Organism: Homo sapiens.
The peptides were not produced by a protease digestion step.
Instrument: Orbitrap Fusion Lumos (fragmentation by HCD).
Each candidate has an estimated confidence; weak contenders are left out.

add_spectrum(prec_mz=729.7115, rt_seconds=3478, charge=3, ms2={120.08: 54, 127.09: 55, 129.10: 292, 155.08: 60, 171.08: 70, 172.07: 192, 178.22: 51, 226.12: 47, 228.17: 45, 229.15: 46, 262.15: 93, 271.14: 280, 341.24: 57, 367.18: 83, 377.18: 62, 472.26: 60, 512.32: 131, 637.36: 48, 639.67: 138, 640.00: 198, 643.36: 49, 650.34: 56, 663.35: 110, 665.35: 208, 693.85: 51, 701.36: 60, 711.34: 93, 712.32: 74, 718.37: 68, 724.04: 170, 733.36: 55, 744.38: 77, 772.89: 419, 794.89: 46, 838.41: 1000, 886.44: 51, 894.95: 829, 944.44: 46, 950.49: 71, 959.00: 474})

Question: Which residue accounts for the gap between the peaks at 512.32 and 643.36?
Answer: Taking the difference yields 131.04, in agreement with methionine (M), residue mass 131.04.

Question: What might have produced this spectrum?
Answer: NGVKIMGTSPLQIDRAEDRS
Reliability: 0.99
Close rivals: none

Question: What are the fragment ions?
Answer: 172.07 = b2; 228.17 = VK internal; 262.15 = y2; 271.14 = b3; 367.18 = y6++; 377.18 = y3; 512.32 = b5; 639.67 = y17+++; 640.00 = y17+++ 13C; 643.36 = b6; 650.34 = y11++; 693.85 = y12++; 724.04 = precursor-NH3+++; 733.36 = y6; 744.38 = y13++; 772.89 = y14++; 838.41 = y15++; 886.44 = y16-NH3++; 894.95 = y16++; 944.44 = y8-NH3; 950.49 = y17-NH3++; 959.00 = y17++